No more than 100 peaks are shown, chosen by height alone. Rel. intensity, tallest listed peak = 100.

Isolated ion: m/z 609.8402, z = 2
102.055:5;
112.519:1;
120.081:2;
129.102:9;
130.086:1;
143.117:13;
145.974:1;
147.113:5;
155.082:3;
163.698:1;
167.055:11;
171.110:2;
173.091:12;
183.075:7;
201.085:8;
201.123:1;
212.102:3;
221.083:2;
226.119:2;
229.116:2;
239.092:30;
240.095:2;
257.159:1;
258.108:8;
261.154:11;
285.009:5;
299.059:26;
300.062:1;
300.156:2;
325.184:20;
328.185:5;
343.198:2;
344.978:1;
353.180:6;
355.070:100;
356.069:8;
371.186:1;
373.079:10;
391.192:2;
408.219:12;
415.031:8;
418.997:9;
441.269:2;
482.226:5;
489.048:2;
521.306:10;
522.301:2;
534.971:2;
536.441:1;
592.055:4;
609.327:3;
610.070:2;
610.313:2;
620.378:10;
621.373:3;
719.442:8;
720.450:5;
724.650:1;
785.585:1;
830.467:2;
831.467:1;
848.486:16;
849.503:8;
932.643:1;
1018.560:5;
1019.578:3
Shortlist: {"EAGIEVVLFNK": "firm, 99%"}
Modifications: none; Chemical formula: C56H91N13O17; Explained intensity: 34%; Bonds covered: 9 of 10; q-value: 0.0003; Source protein: Choline dehydrogenase (gbsB, P71017); Position in protein: 67-77; Order not shown by the fragments: E1-A2
Matched peaks: 848.486 y7, 408.219 y3, 173.091 a2, 261.154 y2, 620.378 y5, 521.306 y4, 129.102 y1-18, 258.108 b3, 201.085 b2, 719.442 y6, 183.075 b2-18, 353.180 b4-18, 482.226 b5-18, 147.113 y1, 102.055 a1, 720.450 y6 isotope, 328.185 internal EVV, 120.081 immonium F, 441.269 internal IEVV, 391.192 y3-17, 343.198 a4, 300.156 internal GIE, 830.467 y7-18, 831.467 y7-18 isotope, 130.086 y1-17, 371.186 b4

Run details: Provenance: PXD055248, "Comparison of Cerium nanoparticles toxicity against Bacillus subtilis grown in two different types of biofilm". Taxon: Bacillus subtilis. Sample conditions: strain: NCIB3610. Protease: trypsin. Acquired on Q Exactive.